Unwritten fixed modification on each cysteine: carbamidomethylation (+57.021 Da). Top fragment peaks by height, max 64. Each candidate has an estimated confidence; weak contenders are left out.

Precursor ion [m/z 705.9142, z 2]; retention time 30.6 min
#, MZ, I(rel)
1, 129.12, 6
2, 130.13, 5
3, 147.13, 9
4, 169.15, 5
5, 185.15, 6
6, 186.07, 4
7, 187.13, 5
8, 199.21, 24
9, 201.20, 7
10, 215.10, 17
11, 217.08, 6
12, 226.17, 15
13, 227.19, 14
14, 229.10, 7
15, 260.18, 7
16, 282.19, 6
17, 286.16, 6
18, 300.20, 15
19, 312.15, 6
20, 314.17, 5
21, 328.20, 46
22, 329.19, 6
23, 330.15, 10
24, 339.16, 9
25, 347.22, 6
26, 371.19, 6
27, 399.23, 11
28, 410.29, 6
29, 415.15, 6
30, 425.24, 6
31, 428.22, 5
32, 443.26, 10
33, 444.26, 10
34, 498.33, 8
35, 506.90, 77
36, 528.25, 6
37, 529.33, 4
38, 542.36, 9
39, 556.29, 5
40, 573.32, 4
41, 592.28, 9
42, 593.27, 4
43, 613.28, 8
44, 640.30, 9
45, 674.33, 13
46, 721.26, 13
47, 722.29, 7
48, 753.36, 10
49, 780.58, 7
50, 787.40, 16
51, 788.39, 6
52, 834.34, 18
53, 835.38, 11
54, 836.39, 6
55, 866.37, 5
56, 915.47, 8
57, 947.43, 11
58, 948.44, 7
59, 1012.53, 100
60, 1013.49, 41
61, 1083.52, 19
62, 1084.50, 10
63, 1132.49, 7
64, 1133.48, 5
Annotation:
y1-H2O	129.12
y1	147.13
a2	187.13
b2	215.10
y2	260.18
a3	300.20
b3	328.20
a4	371.19
b4	399.23
y4	444.26
y9++	506.90
y10++	542.36
y5-NH3	556.29
y5	573.32
y6	674.33
y7	787.40
y7 13C	788.39
y8	915.47
y9	1012.53
y9 13C	1013.49
y10	1083.52
y10 13C	1084.50
Candidates:
1. VDIAPQITEALLK (very high)
Mods: none; Precursor mass error: +0.6 ppm; Measured neutral mass: 1409.814 Da

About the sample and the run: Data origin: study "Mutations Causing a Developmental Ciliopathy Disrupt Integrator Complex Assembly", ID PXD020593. The study covers Drosophila melanogaster and Homo sapiens. For digestion, trypsin was used. The spectra were recorded on Orbitrap Fusion. MS2 resolution: low (0.5 m/z tolerance).